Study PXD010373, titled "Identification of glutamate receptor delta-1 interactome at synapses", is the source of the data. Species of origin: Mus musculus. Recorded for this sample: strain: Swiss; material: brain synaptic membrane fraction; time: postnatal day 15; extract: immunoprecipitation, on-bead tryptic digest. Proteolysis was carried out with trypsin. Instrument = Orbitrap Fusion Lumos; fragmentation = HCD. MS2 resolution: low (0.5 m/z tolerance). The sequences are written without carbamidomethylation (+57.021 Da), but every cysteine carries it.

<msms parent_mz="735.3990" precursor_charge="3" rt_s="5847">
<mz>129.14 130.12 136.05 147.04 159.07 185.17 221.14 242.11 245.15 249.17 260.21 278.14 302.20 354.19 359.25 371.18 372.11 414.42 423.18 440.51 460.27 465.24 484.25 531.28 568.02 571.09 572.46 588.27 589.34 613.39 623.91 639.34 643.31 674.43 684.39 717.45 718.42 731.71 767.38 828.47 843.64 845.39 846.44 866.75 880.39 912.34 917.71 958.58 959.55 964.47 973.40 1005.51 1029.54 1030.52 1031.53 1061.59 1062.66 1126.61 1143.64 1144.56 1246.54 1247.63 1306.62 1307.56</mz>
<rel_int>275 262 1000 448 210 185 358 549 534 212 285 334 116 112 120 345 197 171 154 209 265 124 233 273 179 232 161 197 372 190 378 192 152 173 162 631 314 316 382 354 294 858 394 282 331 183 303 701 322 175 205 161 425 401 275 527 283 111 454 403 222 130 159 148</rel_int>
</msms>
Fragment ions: 147.04 (y1), 260.21 (y2), 359.25 (y3), 460.27 (y4), 589.34 (y5), 717.45 (y6), 845.39 (y7), 423.18 (y7^2), 958.58 (y8), 1143.64 (y10), 572.46 (y10^2), 1306.62 (y11), 917.71 (y16^2), 242.11 (b2), 371.18 (b3), 484.25 (b4), 613.39 (b5), 684.39 (b6), 1061.59 (b9), 531.28 (b9^2), 588.27 (b10^2), 1246.54 (b11), 623.91 (b11^2), 129.14 (y1-H2O), 828.47 (y7-NH3), 1126.61 (y10-NH3), 354.19 (b3-NH3), 767.38 (b7-H2O), 1029.54 (y9 or b18^2), 136.05 (imm Y), 718.42 (y6 iso1), 846.44 (y7 iso1), 959.55 (y8 iso1), 1062.66 (b9 iso1), 1144.56 (y10 iso1), 1247.63 (b11 iso1), 1307.56 (y11 iso1)
Putative peptide: IQELEATLYNALQQETVIK (confidence 0.99)
Modified residues: none
Mass error: +0.7 ppm
Cleavages seen: 16 of 18
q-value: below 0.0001
Protein: Janus kinase and microtubule interacting protein 2 (Jakmip2, D3YXK0)
Organism: Mus musculus
Order taken from the database: I1-Q2, T7-L8